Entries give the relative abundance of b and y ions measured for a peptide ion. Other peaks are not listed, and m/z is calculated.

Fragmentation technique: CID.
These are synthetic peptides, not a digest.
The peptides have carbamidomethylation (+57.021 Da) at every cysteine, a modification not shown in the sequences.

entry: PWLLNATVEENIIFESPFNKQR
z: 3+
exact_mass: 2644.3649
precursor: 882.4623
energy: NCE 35
MZ: [284.139, 395.222, 397.223, 438.738, 503.259, 510.307, 545.315, 576.793, 624.350, 633.336, 689.878, 692.384, 695.388, 789.437, 796.435, 811.420, 876.469, 895.504, 925.476, 976.000, 1005.511, 1011.518, 1024.546, 1068.540, 1125.082, 1152.580, 1153.589, 1172.105, 1181.624, 1236.134, 1265.664, 1267.632, 1274.663, 1380.716, 1493.800]
height: [152, 34, 152, 34, 34, 85, 51, 68, 51, 68, 102, 68, 152, 203, 186, 237, 85, 51, 322, 813, 135, 508, 119, 999, 474, 169, 203, 85, 999, 85, 102, 34, 135, 34, 34]
annotation: ["b2", "y6(2+)", "b3", "y7(2+)", "y8(2+)", "b4", "y4", "y9(2+)", "b5", "y10(2+)", "y11(2+)", "y5", "b6", "y6", "b7", "y13(2+)", "y7", "b8", "y15(2+)", "y16(2+)", "y8", "y17(2+)", "b9", "y18(2+)", "y19(2+)", "y9", "b10", "b20(2+)", "y20(2+)", "b21(2+)", "y10", "b11", "y21(2+)", "b12", "b13"]

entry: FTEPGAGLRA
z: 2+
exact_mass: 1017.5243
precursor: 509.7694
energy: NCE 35
MZ: [244.153, 249.123, 272.664, 321.190, 359.240, 378.166, 385.711, 416.262, 436.235, 465.246, 475.219, 487.299, 532.240, 544.320, 603.277, 641.373, 660.299, 770.416, 773.383, 871.463]
height: [20, 130, 40, 140, 60, 200, 150, 150, 40, 30, 20, 190, 10, 70, 90, 999, 20, 150, 30, 10]
annotation: ["y5(2+)", "b2", "y6(2+)", "y7(2+)", "y3", "b3", "y8(2+)", "y4", "y9(2+)", "b9(2+)", "b4", "y5", "b5", "y6", "b6", "y7", "b7", "y8", "b8", "y9"]

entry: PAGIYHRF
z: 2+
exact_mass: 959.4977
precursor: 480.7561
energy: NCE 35
MZ: [166.086, 169.097, 226.119, 311.658, 322.187, 339.203, 368.200, 396.711, 398.217, 432.230, 459.246, 502.266, 622.310, 639.325, 735.394, 792.415, 795.426, 863.452]
height: [60, 140, 300, 500, 140, 240, 40, 450, 270, 370, 350, 70, 999, 100, 70, 549, 40, 140]
annotation: ["y1", "b2", "b3", "y4(2+)", "y2", "b4", "y5(2+)", "y6(2+)", "b7(2+)", "y7(2+)", "y3", "b5", "y4", "b6", "y5", "y6", "b7", "y7"]

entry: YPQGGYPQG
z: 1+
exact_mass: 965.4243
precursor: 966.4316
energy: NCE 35
MZ: [301.151, 389.182, 446.203, 464.214, 503.225, 578.257, 666.288, 706.315, 763.341, 803.368, 891.400]
height: [70, 60, 10, 30, 80, 30, 999, 60, 30, 90, 190]
annotation: ["y3", "b3", "b4", "y4", "b5", "y6", "b6", "y7", "b7", "y8", "b8"]

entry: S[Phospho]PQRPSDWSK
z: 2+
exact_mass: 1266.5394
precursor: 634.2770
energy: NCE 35
MZ: [234.145, 420.224, 438.222, 502.251, 549.218, 550.778, 561.224, 719.336, 848.330, 875.437, 1034.409, 1121.441]
height: [10, 230, 10, 539, 60, 999, 20, 130, 80, 70, 10, 20]
annotation: ["y2", "y3", "y7(2+)", "y8(2+)", "b4", "y9(2+)", "b9(2+)", "y6", "b7", "y7", "b8", "b9"]

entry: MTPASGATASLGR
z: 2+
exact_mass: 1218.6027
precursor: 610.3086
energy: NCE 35
MZ: [233.095, 401.185, 432.257, 488.217, 503.294, 545.239, 604.341, 675.378, 717.324, 732.400, 788.361, 819.432, 987.522, 988.477]
height: [182, 182, 272, 182, 182, 182, 182, 182, 91, 454, 182, 636, 999, 363]
annotation: ["b2", "b4", "y4", "b5", "y5", "b6", "y6", "y7", "b8", "y8", "b9", "y9", "y11", "b11"]

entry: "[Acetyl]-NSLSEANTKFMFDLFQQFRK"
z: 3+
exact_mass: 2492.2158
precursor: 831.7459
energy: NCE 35
MZ: [244.093, 357.177, 427.238, 444.209, 450.282, 483.780, 541.293, 578.341, 614.827, 680.348, 706.399, 753.882, 817.929, 853.468, 859.379, 868.453, 925.475, 960.993, 966.552, 1025.514, 1069.030, 1081.579, 1125.572, 1134.543, 1169.089, 1174.062, 1228.647, 1265.583, 1359.688, 1506.756, 1527.678]
height: [10, 20, 20, 10, 30, 70, 20, 40, 20, 20, 80, 60, 20, 70, 20, 40, 150, 320, 60, 250, 999, 30, 100, 30, 30, 40, 20, 10, 10, 10, 20]
annotation: ["b2", "b3", "y6(2+)", "b4", "y3", "y7(2+)", "y8(2+)", "y4", "y9(2+)", "y10(2+)", "y5", "y11(2+)", "y12(2+)", "y6", "b8", "y13(2+)", "y14(2+)", "y15(2+)", "y7", "y16(2+)", "y17(2+)", "y8", "y18(2+)", "b10", "y19(2+)", "b19(2+)", "y9", "b11", "y10", "y11", "b13"]

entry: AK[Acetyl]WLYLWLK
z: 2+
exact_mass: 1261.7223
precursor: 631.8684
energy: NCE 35
MZ: [242.150, 260.197, 352.692, 361.715, 428.229, 446.276, 502.274, 511.297, 541.313, 559.360, 596.350, 704.377, 722.424, 817.461, 835.508, 1003.540, 1021.587, 1116.624]
height: [310, 40, 10, 10, 220, 160, 30, 30, 160, 130, 120, 70, 310, 130, 370, 80, 999, 130]
annotation: ["b2", "y2", "b5(2+)", "y5(2+)", "b3", "y3", "b7(2+)", "y7(2+)", "b4", "y4", "y8(2+)", "b5", "y5", "b6", "y6", "b7", "y7", "b8"]